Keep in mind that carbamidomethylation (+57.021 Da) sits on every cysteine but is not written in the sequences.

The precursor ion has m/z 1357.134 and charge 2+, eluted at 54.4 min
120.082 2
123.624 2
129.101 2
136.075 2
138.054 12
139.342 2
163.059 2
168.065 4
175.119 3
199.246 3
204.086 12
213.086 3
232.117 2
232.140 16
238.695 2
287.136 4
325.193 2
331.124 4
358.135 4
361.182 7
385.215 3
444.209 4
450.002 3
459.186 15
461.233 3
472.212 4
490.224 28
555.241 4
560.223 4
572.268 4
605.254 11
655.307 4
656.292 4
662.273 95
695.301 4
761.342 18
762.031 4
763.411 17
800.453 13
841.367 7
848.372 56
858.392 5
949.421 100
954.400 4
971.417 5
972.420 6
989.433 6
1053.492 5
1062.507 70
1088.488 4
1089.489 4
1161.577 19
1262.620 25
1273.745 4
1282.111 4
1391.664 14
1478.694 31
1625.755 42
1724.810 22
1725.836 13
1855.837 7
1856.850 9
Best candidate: ITN(+0.98)NQTGQMVFSETVITSVGDEEGR
ID confidence: 55%
Lower-ranked matches: ITNN(+0.98)QTGQMVFSETVITSVGDEEGR - 45%
Species: Homo sapiens
Fragment assignments (top candidate):
Imm-F	120.082
y1	175.119
y2	232.140
int(QTG)	287.136
int(TN(+0.98)N)	331.124
int(N(+0.98)NQ)	358.135
y3	361.182
b4	444.209
int(TN(+0.98)NQ)	459.186
y4-H2O	472.212
y4	490.224
b5-NH3	555.241
b5	572.268
y5	605.254
b6-H2O	655.307
b6-NH3	656.292
y6	662.273
y7	761.342
b8-NH3	841.367
y8	848.372
b8	858.392
y9	949.421
b9-H2O	971.417
b9	989.433
y10	1062.507
y11	1161.577
y12	1262.620
y13	1391.664
y14	1478.694
y15	1625.755

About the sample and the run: Sample from Homo sapiens. The digest was prepared with trypsin. Fragment ions were generated by HCD.